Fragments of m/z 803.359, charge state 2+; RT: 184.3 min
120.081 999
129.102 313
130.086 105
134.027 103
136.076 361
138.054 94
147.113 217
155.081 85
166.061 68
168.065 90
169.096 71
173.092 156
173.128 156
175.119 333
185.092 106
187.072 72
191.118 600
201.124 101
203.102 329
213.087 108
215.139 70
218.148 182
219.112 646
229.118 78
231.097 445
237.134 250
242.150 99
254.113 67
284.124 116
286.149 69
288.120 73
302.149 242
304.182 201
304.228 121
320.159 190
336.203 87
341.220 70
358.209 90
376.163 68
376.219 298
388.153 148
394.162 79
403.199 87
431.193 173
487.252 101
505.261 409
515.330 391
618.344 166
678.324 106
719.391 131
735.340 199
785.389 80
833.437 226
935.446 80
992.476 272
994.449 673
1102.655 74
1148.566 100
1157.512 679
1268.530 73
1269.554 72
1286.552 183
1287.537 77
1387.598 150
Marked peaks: y_1 +K 147.113; y_2 +A 218.148; y_4 +GT 376.219; y_5 +E 505.261; y_6 +I 618.344; y_7 +T 719.391; y_8 +N 833.437; y_9 +C[Carboxymethyl] 994.449; y_10 +Y 1157.512; y_11 +E 1286.552; y_12 +T 1387.598; b_2 +FA 219.112; b_3 +T 320.159; y_1-H2O 129.102; y_1-NH3 130.086; y_2-NH3 201.124; y_4-H2O 358.209; y_5-H2O 487.252; b_3-H2O 302.149; b_4-H2O 431.193; a_2 191.118; internal AT-H2O 155.081; internal AT 173.092; internal EG 187.072; internal TE-CO 203.102; internal TE-H2O 213.087; internal TI 215.139; internal TE 231.097; internal EGT 288.120; internal TEY 394.162; immonium F 120.081; immonium Y 136.076
Peptide matches:
1. FATEYC[Carboxymethyl]NTIEGTAK (99%)
Chemical formula: C69H104N16O26S
Theoretical neutral mass: 1604.7028 Da
Backbone bonds with an ion: 11 of 13
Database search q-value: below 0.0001
Neutral mass: 1604.703 Da

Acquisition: The study's record names Callithrix jacchus and Mus musculus. Experimental condition: health: normal; time: adult; extract: postsynaptic density fraction. Proteins were subjected to digestion with trypsin. Instrument: Q Exactive HF-X, HCD.